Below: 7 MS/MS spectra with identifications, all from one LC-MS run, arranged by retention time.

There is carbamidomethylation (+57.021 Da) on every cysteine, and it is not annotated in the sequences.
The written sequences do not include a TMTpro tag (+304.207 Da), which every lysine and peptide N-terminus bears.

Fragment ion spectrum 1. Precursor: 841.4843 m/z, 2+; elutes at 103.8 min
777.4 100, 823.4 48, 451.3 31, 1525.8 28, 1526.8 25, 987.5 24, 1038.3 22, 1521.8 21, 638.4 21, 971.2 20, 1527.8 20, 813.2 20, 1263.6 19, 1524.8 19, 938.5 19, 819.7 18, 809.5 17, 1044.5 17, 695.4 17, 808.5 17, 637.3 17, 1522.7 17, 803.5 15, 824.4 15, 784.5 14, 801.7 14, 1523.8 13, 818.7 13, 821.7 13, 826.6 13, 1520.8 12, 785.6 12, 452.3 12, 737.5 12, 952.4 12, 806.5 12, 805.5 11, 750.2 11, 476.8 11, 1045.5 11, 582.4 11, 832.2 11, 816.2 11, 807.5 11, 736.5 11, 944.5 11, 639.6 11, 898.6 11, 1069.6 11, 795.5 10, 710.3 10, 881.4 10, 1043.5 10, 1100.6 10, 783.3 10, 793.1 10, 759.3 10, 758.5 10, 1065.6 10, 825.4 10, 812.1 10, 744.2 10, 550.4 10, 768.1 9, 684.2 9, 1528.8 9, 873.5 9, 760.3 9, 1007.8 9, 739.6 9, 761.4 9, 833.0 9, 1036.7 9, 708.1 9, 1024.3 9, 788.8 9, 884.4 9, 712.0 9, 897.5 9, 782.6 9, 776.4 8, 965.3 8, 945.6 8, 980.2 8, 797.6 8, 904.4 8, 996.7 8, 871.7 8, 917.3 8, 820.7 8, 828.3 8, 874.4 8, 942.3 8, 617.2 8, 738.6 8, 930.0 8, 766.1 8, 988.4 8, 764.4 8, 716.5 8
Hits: {"NYIWALSEILR": 0.90}
Molecular formula: C73[13C]7H125N17[15N]2O20; Theoretical neutral mass: 1680.9524 Da; Share of listed intensity explained: 10%
Fragment ions:
| m/z | ion |
|---|---|
| 617.2 | y5 |
| 987.5 | y8 |
| 1100.6 | y9 |
| 582.4 | b2 |
| 695.4 | b3 |
| 881.4 | b4 |
| 952.4 | b5 |
| 1065.6 | b6 |
| 1263.6 | y10 or b8-H2O |
| 988.4 | y8 isotope |

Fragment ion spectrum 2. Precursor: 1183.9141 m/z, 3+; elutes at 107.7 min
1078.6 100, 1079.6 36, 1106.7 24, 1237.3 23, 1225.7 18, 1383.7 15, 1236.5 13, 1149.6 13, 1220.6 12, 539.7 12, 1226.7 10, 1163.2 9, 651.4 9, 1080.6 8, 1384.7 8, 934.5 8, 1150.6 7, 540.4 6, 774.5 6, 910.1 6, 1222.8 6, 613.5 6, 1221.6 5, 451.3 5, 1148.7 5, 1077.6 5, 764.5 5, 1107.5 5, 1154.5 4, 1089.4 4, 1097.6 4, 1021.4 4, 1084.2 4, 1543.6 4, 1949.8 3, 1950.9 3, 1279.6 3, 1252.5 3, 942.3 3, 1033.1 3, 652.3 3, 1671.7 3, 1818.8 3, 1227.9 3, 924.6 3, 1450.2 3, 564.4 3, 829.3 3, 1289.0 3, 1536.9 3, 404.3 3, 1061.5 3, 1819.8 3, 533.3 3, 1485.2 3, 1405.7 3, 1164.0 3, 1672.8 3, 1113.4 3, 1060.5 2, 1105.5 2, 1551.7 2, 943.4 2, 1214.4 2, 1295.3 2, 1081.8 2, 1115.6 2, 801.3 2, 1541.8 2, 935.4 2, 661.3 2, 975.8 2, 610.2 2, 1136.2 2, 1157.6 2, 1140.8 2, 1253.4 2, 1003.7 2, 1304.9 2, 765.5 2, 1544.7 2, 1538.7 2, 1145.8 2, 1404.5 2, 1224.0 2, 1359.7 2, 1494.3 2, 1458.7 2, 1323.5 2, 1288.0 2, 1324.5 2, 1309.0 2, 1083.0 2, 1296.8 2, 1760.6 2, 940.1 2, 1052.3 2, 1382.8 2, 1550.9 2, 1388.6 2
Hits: {"VEQLCSGAAYCQFMDM(+15.99)LFPGCISLK": 0.90, "VEQLCSGAAYCQFM(+15.99)DMLFPGCISLK": 0.10}
The peaks do not settle the modification site.
Molecular formula: C143[13C]14H247N33[15N]4O45S5; Theoretical neutral mass: 3548.7131 Da; Share of listed intensity explained: 62%
Fragment ions (best match):
| m/z | ion |
|---|---|
| 451.3 | y1 |
| 564.4 | y2 |
| 651.4 | y3 |
| 764.5 | y4 |
| 924.6 | y5 |
| 1225.7 | y8 |
| 613.5 | y8^2+ |
| 1084.2 | y15^2+ |
| 404.3 | b1 |
| 533.3 | b2 |
| 661.3 | b3 |
| 774.5 | b4 |
| 934.5 | b5 |
| 1021.4 | b6 |
| 1149.6 | b8 |
| 1220.6 | b9 |
| 1383.7 | b10 |
| 1543.6 | b11 |
| 1671.7 | b12 |
| 1818.8 | b13 |
| 1949.8 | b14 |
| 1033.1 | b15^2+ |
| 1106.7 | b16^2+ |
| 1163.2 | b17^2+ |
| 1450.2 | b22^2+ |
| 1097.6 | b16-H2O^2+ |
| 539.7 | y7^2+ or b7^2+ |
| 1078.6 | y7 or b7 |
| 1236.5 | b18^2+ or y18^2+ |
| 652.3 | y3 isotope |
| 765.5 | y4 isotope |
| 935.4 | b5 isotope |
| 1150.6 | b8 isotope |
| 1221.6 | b9 isotope |
| 1226.7 | y8 isotope |
| 1384.7 | b10 isotope |
| 1544.7 | b11 isotope |
| 1672.8 | b12 isotope |
| 1819.8 | b13 isotope |
| 1950.9 | b14 isotope |

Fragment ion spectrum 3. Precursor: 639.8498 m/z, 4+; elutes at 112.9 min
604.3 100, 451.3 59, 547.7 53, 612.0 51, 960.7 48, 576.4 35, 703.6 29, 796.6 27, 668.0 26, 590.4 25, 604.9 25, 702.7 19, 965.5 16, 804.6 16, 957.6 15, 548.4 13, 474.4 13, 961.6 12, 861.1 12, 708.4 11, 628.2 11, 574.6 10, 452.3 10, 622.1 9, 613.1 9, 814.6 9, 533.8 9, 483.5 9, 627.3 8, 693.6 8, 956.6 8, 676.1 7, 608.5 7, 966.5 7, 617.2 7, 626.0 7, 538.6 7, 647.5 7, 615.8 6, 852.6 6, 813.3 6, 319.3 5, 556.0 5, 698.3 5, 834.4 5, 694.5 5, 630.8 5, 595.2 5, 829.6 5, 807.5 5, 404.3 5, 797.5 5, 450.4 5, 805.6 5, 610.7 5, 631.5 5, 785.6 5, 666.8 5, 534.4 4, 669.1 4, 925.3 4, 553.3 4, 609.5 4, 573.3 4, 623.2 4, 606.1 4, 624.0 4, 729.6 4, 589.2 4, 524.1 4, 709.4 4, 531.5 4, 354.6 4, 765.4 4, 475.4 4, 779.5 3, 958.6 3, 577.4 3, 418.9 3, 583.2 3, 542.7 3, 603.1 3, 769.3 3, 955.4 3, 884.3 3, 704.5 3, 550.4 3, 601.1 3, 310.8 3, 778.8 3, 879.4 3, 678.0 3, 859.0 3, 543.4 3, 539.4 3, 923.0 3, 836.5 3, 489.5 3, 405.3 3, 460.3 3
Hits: {"TMLDSLWAAGQELQAWK": 0.99}
Molecular formula: C104[13C]14H184N24[15N]4O32S; Theoretical neutral mass: 2555.3703 Da; Share of listed intensity explained: 47%
Fragment ions:
| m/z | ion |
|---|---|
| 451.3 | y1 |
| 708.4 | y3 |
| 836.5 | y4 |
| 604.3 | y7^2+ |
| 668.0 | y9^2+ |
| 703.6 | y10^2+ |
| 796.6 | y11^2+ |
| 765.4 | b4 |
| 965.5 | b6 |
| 483.5 | b6^2+ |
| 576.4 | b7^2+ |
| 612.0 | b8^2+ |
| 804.6 | b12^2+ |
| 861.1 | b13^2+ |
| 960.7 | b15^2+ |
| 452.3 | y1 isotope |
| 709.4 | y3 isotope |
| 966.5 | b6 isotope |

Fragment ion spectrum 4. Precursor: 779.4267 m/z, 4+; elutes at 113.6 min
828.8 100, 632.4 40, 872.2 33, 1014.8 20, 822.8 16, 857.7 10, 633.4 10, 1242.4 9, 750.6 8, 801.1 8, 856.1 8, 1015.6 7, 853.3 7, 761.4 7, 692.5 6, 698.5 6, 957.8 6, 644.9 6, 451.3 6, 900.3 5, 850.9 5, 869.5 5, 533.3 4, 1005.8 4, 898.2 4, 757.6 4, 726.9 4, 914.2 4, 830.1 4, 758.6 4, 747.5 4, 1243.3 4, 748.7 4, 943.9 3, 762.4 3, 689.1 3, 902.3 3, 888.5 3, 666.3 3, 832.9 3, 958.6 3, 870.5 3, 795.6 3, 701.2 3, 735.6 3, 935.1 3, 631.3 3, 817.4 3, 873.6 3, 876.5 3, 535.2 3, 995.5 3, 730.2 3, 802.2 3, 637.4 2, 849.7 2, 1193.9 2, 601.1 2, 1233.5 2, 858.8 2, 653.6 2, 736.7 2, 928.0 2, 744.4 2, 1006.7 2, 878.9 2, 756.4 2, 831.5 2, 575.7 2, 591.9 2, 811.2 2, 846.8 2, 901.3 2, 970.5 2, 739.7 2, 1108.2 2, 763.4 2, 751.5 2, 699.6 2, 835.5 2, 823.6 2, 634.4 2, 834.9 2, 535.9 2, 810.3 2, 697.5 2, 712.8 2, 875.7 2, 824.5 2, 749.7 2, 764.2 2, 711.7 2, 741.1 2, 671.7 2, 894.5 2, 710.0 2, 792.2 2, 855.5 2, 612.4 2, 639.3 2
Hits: {"EVVPGDSVNSLLSILDVITGHQHPQR": 0.95}
Molecular formula: C130[13C]7H225N37[15N]2O43; Theoretical neutral mass: 3113.6794 Da; Share of listed intensity explained: 42%
Fragment ions:
| m/z | ion |
|---|---|
| 801.1 | y14^2+ |
| 857.7 | y15^2+ |
| 1014.8 | y18^2+ |
| 1242.4 | y23^2+ |
| 828.8 | y23^3+ |
| 533.3 | b2 |
| 632.4 | b3 |
| 822.8 | y23-H2O^3+ or y23-NH3^3+ |
| 633.4 | b3 isotope |

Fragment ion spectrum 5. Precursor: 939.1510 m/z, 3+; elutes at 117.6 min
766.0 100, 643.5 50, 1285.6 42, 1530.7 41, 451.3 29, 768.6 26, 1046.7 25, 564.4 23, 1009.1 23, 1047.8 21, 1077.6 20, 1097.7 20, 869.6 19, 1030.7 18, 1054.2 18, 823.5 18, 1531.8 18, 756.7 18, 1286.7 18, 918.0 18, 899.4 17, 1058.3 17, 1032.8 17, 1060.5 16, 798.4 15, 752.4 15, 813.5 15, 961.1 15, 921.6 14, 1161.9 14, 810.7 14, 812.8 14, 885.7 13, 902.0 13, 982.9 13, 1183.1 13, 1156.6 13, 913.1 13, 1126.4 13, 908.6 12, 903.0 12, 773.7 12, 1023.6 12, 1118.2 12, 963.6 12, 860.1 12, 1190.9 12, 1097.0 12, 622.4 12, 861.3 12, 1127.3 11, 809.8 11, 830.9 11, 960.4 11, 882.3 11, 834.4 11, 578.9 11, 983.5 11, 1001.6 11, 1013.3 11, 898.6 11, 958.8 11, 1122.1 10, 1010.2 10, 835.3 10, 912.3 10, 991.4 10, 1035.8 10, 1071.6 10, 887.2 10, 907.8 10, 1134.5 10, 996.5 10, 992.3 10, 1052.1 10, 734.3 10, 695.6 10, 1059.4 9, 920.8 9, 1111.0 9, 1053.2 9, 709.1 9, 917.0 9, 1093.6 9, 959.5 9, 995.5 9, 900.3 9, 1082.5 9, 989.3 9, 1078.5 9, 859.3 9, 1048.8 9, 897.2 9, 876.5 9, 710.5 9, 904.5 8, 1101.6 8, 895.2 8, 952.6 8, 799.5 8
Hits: {"EYIIEGFENMPAAFM(+15.99)GMLK": 0.95}
Molecular formula: C116[13C]14H201N23[15N]4O35S3; Theoretical neutral mass: 2814.4292 Da; Share of listed intensity explained: 30%
Fragment ions:
| m/z | ion |
|---|---|
| 451.3 | y1 |
| 564.4 | y2 |
| 752.4 | y4 |
| 899.4 | y5 |
| 1046.7 | y6 |
| 643.5 | y9^2+ |
| 709.1 | y10^2+ |
| 823.5 | b4 |
| 952.6 | b5 |
| 1156.6 | b7 |
| 885.7 | b13^2+ |
| 1032.8 | b15^2+ |
| 766.0 | y11^2+ or b10^2+ |
| 1285.6 | y9 or b8 |
| 1530.7 | y11 or b10 |
| 900.3 | y5 isotope |

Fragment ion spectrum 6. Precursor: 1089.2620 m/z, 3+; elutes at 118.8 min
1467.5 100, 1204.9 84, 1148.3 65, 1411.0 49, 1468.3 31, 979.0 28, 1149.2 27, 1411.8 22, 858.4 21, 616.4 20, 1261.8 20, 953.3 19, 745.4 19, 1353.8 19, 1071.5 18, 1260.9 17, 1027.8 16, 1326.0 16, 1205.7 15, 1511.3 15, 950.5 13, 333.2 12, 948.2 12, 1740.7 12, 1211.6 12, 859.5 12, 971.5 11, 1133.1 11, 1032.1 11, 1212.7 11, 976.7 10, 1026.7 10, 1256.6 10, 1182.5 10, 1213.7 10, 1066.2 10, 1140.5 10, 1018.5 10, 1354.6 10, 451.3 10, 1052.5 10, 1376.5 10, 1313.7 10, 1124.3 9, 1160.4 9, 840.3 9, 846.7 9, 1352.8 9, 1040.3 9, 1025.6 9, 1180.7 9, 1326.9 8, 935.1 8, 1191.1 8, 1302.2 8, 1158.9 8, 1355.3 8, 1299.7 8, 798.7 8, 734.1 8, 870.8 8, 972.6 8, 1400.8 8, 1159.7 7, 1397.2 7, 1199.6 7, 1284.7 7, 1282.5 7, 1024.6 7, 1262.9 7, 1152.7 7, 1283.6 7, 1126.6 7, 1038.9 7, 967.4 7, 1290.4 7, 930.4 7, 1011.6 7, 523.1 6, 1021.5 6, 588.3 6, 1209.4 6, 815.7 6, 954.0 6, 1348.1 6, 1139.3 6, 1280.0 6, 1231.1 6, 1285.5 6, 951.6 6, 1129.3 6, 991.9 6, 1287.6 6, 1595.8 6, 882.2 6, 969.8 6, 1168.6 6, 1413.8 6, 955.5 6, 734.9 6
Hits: {"MAAAFNTTVAALEDELTQLILEGLISAR": 0.90}
Molecular formula: C138[13C]7H242N34[15N]2O46S; Theoretical neutral mass: 3264.7600 Da; Share of listed intensity explained: 41%
Fragment ions:
| m/z | ion |
|---|---|
| 333.2 | y3 |
| 616.4 | y6 |
| 745.4 | y7 |
| 858.4 | y8 |
| 971.5 | y9 |
| 1212.7 | y11 |
| 1313.7 | y12 |
| 1011.6 | b7 |
| 1211.6 | b9 |
| 1353.8 | b11 |
| 1595.8 | b13 |
| 1148.3 | b19^2+ |
| 1204.9 | b20^2+ |
| 1326.0 | b22^2+ |
| 1411.0 | b24^2+ |
| 1467.5 | b25^2+ |
| 948.2 | y17-H2O^2+ |
| 1018.5 | b17-H2O^2+ |
| 1027.8 | b17^2+ or y19^2+ |
| 859.5 | y8 isotope |
| 972.6 | y9 isotope |

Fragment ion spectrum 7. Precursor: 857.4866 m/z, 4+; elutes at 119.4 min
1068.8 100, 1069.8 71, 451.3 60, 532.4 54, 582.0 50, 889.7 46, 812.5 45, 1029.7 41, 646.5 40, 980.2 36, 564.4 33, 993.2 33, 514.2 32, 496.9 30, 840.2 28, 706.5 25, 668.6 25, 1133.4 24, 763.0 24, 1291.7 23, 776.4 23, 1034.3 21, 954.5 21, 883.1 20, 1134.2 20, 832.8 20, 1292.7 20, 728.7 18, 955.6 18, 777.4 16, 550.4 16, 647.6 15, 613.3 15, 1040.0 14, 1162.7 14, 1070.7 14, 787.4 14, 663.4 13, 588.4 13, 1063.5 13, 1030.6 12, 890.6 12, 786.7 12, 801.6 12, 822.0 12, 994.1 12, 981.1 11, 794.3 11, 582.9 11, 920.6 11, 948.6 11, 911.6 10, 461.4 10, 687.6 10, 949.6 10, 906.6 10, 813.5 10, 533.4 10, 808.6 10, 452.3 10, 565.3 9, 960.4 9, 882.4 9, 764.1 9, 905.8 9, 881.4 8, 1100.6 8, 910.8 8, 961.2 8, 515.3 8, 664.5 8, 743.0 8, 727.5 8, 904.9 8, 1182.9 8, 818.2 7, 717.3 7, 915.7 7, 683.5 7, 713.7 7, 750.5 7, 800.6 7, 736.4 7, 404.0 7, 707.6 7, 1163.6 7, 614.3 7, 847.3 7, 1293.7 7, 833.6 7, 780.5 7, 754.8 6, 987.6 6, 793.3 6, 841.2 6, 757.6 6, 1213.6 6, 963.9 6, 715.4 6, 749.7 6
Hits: {"IVAFADAAVEPIDFPIAPVYAASMVLK": 0.99}
Molecular formula: C150[13C]14H258N30[15N]4O42S; Theoretical neutral mass: 3425.9170 Da; Share of listed intensity explained: 33%
Fragment ions:
| m/z | ion |
|---|---|
| 451.3 | y1 |
| 564.4 | y2 |
| 663.4 | y3 |
| 794.3 | y4 |
| 881.4 | y5 |
| 727.5 | y11^2+ |
| 832.8 | y13^2+ |
| 963.9 | y15^2+ |
| 1068.8 | y17^2+ |
| 1133.4 | y18^2+ |
| 1182.9 | y19^2+ |
| 588.4 | b3 |
| 1063.5 | b8 |
| 532.4 | b8^2+ |
| 1162.7 | b9 |
| 582.0 | b9^2+ |
| 1291.7 | b10 |
| 987.6 | b16^2+ |
| 646.5 | b10^2+ or y3-NH3 |
| 452.3 | y1 isotope |
| 565.3 | y2 isotope |
| 1163.6 | b9 isotope |
| 1292.7 | b10 isotope |

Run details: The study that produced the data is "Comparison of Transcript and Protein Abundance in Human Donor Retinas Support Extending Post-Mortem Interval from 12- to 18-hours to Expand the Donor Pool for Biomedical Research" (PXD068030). Sample source (organism): Homo sapiens. Sample conditions: material: retina (macular punch inferior to fovea); mixed in multiplex: post-mortem interval 12 h and 18 h, 7 donors; fraction: high pH fraction 35% acetonitrile. enzyme=trypsin. For these measurements the instrument was Orbitrap Eclipse and fragmentation was done by CID. Fragment tolerance: 0.5 m/z.